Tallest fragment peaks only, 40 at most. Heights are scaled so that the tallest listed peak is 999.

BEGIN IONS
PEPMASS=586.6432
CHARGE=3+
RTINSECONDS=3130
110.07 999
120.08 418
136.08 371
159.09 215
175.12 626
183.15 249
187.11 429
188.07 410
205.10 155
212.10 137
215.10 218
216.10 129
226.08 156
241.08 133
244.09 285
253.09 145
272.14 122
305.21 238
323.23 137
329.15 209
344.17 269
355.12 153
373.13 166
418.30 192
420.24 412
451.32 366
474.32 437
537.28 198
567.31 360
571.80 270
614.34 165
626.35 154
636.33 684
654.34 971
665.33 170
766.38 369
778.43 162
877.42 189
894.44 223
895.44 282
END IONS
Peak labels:
  120.08 immonium F
  175.12 y(1)
  272.14 y(2)-17
  305.21 whole tag
  420.24 b(1)
  537.28 y(4)
  567.31 b(2)
  626.35 a(3)
  636.33 b(3)-18
  654.34 b(3)
  665.33 y(5)
  766.38 y(6)
  877.42 y(7)-17
  894.44 y(7)
Top hit: [TMTpro]-DFSPLQTQTFNR (almost certain)
Modified residues: a TMTpro tag on the N-terminus
Molecular formula: C72[13C]7H121N19[15N]2O24
Calculated mass: 1756.9069 Da
Intensity explained: 43%
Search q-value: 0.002
Protein match: Rho GTPase-activating protein 11A (ARHGAP11A, Q6P4F7)
Taxon: Homo sapiens
Precursor neutral mass: 1756.908 Da
Order not shown by the fragments: P4-L5, T9-N11

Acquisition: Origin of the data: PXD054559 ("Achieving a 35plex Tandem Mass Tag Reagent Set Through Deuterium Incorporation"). Sample organism: Homo sapiens. The sample: material: cells. Digestion protease: trypsin. Fragmentation by HCD.